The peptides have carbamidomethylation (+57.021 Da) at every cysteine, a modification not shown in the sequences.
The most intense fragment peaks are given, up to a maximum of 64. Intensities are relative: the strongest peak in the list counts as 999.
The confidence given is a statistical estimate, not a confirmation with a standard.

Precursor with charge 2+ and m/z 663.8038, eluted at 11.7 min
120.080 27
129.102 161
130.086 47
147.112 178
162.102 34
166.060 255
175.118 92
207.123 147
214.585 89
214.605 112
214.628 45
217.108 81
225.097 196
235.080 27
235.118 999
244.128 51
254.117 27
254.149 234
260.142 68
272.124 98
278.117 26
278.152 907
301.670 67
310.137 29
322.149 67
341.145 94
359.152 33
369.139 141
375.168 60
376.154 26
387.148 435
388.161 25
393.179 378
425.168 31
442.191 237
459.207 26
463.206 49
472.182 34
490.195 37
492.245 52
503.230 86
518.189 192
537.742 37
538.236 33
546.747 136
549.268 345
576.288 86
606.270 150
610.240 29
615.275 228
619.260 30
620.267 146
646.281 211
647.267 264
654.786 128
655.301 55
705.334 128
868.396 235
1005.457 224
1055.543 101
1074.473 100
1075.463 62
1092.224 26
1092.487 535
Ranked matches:
#1 PHSHYELCQR - high
Mods: only the fixed ones
Calculated monoisotopic mass: 1325.5935 Da
Precursor mass error: -0.3 ppm
Backbone bonds with an ion: 8 of 9
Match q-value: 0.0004
Protein match: Mucin-2 (Fcgbpl1, E9PVG8)
Precursor neutral mass: 1325.593 Da
Termini: one end was not made by the enzyme
Residues whose order the peaks leave open: C8-Q9
Annotated peaks:
175.118	y1
207.123	a2
217.108	b2-H2O
235.118	b2
322.149	b3
388.161	int(SHY)
459.207	b4
463.206	y3
503.230	y7++
537.742	y8-H2O++
538.236	y8-NH3++
546.747	y8++
576.288	y4
606.270	y9-H2O++
615.275	y9++
705.334	y5
868.396	y6
1005.457	y7
1074.473	y8-H2O
1075.463	y8-NH3
1092.487	y8

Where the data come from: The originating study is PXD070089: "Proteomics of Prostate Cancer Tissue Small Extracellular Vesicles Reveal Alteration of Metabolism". The sample material stems from Mus musculus. Cleavage enzyme: trypsin. Acquisition details: instrument Q Exactive HF, fragmentation HCD.